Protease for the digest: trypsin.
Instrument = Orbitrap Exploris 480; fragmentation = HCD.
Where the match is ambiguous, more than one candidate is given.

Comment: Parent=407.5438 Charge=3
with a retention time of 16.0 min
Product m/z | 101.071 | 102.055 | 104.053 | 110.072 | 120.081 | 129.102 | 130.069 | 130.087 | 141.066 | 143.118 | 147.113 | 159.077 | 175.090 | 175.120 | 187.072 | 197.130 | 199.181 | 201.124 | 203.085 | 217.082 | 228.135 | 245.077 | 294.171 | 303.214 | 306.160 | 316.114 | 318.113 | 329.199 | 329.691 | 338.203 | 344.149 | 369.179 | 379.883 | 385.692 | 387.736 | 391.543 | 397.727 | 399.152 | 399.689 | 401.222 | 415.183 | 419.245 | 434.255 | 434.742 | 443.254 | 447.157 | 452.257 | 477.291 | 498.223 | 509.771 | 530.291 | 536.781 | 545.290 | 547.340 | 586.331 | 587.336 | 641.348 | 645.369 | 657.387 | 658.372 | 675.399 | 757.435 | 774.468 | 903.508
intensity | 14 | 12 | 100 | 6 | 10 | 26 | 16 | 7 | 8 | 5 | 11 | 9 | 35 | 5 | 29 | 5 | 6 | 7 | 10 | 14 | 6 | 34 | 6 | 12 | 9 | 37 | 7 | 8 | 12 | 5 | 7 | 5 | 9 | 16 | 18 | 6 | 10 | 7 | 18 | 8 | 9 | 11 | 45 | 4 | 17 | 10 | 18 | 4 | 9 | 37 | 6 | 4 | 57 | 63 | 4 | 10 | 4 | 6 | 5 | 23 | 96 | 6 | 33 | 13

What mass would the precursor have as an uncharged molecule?
It comes to 1219.610 Da, via (m/z − 1.00728) × 3.

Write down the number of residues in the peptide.
Peptide length = 10 residues.

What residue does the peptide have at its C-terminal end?
It is lysine (K).

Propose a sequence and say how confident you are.
MADEVQIMRK
How sure: secure, 99%

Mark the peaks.
- imm(Q), 101.071
- imm(E), 102.055
- imm(M), 104.053
- y1-H2O, 129.102
- y1-NH3, 130.087
- y1, 147.113
- internal AD-CO, 159.077
- a2, 175.090
- internal AD, 187.072
- b2, 203.085
- internal DE-CO, 217.082
- internal VQ, 228.135
- internal DE, 245.077
- y2, 303.214
- internal ADE, 316.114
- b3, 318.113
- y5-NH3 2+, 329.691
- y5 2+, 338.203
- internal DEV, 344.149
- y6 2+, 387.736
- internal ADEV, 415.183
- y3, 434.255
- y7-H2O 2+, 443.254
- b4, 447.157
- y7 2+, 452.257
- y8 2+, 509.771
- y9-NH3 2+, 536.781
- y9 2+, 545.290
- y4, 547.340
- y5-NH3, 658.372
- y5, 675.399
- y6-NH3, 757.435
- y6, 774.468
- y7, 903.508

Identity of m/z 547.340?
The ion y4 gives the peak at m/z 547.340; it corresponds to the last 4 residues (IMRK), charge 1+.